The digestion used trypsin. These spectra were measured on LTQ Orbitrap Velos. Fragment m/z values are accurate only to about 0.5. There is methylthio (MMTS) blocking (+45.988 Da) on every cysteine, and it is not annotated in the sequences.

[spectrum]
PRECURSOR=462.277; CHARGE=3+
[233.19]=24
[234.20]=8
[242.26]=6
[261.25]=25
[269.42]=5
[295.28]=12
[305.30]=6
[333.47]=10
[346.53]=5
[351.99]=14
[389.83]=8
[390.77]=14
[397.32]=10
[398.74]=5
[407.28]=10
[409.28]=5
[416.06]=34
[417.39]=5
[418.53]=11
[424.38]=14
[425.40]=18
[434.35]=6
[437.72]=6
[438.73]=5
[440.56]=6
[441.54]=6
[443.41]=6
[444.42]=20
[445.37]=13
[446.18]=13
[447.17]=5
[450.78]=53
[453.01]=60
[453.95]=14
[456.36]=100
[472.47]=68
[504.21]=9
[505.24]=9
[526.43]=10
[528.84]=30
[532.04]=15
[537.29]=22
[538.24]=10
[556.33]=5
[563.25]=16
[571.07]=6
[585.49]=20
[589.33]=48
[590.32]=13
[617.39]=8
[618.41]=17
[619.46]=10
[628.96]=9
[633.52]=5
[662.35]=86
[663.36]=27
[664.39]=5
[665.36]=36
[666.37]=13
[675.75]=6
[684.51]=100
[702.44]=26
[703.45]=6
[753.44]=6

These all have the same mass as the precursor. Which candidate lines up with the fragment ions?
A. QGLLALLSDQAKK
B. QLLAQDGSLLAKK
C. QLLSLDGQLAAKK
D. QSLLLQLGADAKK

Result: D, QSLLLQLGADAKK. Matched b and y ion counts: 5 for A, 5 for B, 7 for C and 12 for D.

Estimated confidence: confident
Interpreted peaks:
589.33 → y6
295.28 → y6++
702.44 → y7
351.99 → y7++
416.06 → y8++
472.47 → y9++
528.84 → y10++
585.49 → y11++
628.96 → y12++
398.74 → b7++
537.29 → b5-H2O
456.36 → precursor-H2O+++
538.24 → b5-H2O 13C
590.32 → y6 13C
703.45 → y7 13C